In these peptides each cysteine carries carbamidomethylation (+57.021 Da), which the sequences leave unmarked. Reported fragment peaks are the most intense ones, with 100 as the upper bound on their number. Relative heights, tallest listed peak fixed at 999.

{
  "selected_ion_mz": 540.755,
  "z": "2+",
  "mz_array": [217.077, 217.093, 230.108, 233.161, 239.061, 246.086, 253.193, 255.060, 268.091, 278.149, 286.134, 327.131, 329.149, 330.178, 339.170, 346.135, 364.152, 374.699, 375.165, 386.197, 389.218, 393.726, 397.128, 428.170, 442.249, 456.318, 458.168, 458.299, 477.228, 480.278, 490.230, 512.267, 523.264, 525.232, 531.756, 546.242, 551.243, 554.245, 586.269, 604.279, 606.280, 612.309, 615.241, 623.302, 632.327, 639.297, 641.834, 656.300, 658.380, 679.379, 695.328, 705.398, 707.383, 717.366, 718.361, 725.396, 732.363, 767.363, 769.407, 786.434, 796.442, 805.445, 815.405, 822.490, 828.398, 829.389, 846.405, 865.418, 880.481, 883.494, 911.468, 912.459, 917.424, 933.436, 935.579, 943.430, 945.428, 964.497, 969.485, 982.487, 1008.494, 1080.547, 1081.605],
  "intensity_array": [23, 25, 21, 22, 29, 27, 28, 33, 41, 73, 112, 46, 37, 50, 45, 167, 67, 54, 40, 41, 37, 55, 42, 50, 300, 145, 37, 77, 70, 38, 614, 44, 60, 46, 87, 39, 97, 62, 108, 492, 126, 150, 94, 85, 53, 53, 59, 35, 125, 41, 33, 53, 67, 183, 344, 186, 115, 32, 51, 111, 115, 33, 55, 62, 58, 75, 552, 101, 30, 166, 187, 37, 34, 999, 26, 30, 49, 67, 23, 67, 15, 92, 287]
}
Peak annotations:
933.436  y8
490.230  y4
846.405  y7
604.279  y5
717.366  y6
346.135  b3-H2O
586.269  y5-H2O
531.756  precursor-H2O++
829.389  y7-NH3
278.149  y2
477.228  b4
364.152  b3
828.398  y7-H2O
327.131  internal NPD
375.165  y3-H2O
458.168  internal NPDM
217.093  b2-H2O
Top candidate: FSEINPDMK [confident, 99%]
PTMs: none; Share of listed intensity explained: 43%; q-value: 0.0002; Source protein: Adhesion G protein-coupled receptor E5 (ADGRE5, P48960); Taxon: Homo sapiens; Neutral mass: 1079.495 Da

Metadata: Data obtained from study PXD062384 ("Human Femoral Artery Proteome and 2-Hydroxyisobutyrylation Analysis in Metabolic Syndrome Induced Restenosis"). Organism of origin: Homo sapiens. Proteolysis: trypsin. Tandem mass spectra were obtained on timsTOF Pro. Fragments with a clear isotope pattern were recalculated as singly charged ions.